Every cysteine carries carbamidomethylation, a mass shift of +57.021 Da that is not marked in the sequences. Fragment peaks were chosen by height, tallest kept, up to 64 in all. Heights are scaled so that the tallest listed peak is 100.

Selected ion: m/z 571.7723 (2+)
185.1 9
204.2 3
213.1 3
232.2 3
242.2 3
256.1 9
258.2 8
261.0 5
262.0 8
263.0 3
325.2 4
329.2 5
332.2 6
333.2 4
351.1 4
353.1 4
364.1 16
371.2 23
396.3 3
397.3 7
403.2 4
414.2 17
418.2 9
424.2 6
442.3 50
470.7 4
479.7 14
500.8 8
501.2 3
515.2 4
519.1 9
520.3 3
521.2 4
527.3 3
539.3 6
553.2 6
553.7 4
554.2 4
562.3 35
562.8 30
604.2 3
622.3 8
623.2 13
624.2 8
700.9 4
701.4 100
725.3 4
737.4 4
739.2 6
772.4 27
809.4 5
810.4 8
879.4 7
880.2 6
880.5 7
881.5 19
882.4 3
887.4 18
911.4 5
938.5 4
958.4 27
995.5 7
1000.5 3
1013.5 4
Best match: LAADAPADGEGR 99%
Monoisotopic mass: 1141.5364 Da | Precursor error: -5.5 ppm | Bonds covered: 7 of 11 | From protein: Thioredoxin domain-containing protein (AB1Y20_004768, A0AB34J036) | Species: Prymnesium parvum | Observed mass: 1141.530 Da
Interpreted peaks:
185.1 9 b2
204.2 3 unknown
213.1 3 unknown
232.2 3 y2
242.2 3 unknown
256.1 9 b3
258.2 8 unknown
261.0 5 unknown
262.0 8 unknown
263.0 3 unknown
325.2 4 unknown
329.2 5 unknown
332.2 6 unknown
333.2 4 unknown
351.1 4 y7++
353.1 4 b4-H2O
364.1 16 unknown
371.2 23 b4
396.3 3 unknown
397.3 7 unknown
403.2 4 unknown
414.2 17 a5
418.2 9 y4
424.2 6 b5-H2O
442.3 50 b5
470.7 4 unknown
479.7 14 y10++
500.8 8 unknown
501.2 3 unknown
515.2 4 unknown
519.1 9 unknown
520.3 3 unknown
521.2 4 b6-H2O
527.3 3 unknown
539.3 6 b6
553.2 6 unknown
553.7 4 unknown
554.2 4 unknown
562.3 35 unknown
562.8 30 precursor-H2O++
604.2 3 y6
622.3 8 unknown
623.2 13 unknown
624.2 8 unknown
700.9 4 unknown
701.4 100 y7
725.3 4 b8
737.4 4 unknown
739.2 6 unknown
772.4 27 y8
809.4 5 unknown
810.4 8 unknown
879.4 7 unknown
880.2 6 unknown
880.5 7 unknown
881.5 19 unknown
882.4 3 unknown
887.4 18 y9
911.4 5 b10
938.5 4 unknown
958.4 27 y10
995.5 7 unknown
1000.5 3 unknown
1013.5 4 unknown

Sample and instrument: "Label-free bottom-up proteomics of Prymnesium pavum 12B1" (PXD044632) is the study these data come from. Biological source: Prymnesium parvum. The sample: strain: 12B1; material: lyophilized cell pellet; extract: tryptic peptides (urea/SDS lysate). The protease used was trypsin. Recorded with CID fragmentation (instrument: Orbitrap Fusion). The fragment scans are low resolution (about ±0.5 m/z).